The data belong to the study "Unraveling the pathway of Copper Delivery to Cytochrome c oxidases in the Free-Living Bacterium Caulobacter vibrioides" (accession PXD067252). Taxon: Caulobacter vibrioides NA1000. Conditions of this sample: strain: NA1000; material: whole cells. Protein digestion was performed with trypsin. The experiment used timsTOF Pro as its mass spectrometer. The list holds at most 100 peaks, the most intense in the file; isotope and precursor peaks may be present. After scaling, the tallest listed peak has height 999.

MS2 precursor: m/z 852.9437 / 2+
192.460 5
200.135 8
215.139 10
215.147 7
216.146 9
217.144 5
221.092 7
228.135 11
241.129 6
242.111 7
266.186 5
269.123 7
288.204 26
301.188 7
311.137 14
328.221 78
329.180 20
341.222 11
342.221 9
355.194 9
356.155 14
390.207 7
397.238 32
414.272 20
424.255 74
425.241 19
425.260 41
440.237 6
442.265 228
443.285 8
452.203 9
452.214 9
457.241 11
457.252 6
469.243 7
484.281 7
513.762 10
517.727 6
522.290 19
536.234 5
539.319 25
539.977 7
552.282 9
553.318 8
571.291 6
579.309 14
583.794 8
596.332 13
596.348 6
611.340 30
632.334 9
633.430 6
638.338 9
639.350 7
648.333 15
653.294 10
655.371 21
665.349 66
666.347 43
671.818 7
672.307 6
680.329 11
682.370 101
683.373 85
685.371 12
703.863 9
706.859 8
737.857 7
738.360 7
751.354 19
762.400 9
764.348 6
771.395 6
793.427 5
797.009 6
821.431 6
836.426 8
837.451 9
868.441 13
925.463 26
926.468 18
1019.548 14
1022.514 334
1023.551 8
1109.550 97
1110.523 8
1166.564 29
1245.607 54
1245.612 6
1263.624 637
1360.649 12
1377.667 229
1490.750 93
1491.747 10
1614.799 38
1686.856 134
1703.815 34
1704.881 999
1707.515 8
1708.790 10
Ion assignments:
- y2 +LR, 288.20
- y4 +WH, 611.34
- y5 +A, 682.37
- y7 +GE, 868.44
- y8 +G, 925.46
- y9 +P, 1022.51
- y10 +S, 1109.55
- y11 +G, 1166.56
- y11(2+), 583.79
- y12 +P, 1263.62
- y13 +N, 1377.67
- y14 +L, 1490.75
- b2 +TL, 215.14
- b3 +L, 328.22
- b4 +N, 442.27
- b5 +P, 539.32
- b6 +G, 596.33
- b9 +SPG, 837.45
- y12-18, 1245.61
- y13-17, 1360.65
- y13-18(2+), 680.33
- b4-18, 424.26
- b4-17, 425.24
- b5-17, 522.29
- b6-17, 579.31
- a4, 414.27
- p, 1704.88
- int(LN), 228.14
- int(PGS), 242.11
- int(NPG), 269.12
- int(NPGS), 356.16
- b4-18 isotope, 425.26
- y5 isotope, 683.37
- y8 isotope, 926.47
- y14 isotope, 1491.75
Call: TLLNPGSPGGEAWHLR, moderate / TLLNPGSPGGEAWHIR, very weak